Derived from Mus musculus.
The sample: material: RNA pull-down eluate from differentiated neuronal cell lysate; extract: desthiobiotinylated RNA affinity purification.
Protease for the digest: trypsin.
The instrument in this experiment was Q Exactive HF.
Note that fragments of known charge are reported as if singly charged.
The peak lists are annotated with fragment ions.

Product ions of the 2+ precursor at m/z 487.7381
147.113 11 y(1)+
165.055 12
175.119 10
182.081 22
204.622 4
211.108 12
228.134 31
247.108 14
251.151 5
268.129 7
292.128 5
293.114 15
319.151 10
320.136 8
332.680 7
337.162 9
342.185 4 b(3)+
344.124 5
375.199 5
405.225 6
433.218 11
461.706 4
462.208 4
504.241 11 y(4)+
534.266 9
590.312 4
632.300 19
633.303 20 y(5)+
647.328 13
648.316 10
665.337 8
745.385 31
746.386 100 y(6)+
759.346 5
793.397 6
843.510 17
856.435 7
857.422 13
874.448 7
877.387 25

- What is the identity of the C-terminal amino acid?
  Lysine, i.e. K.

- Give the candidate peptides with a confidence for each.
  MPLEMEPK [95%]

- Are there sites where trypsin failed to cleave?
  No missed cleavages.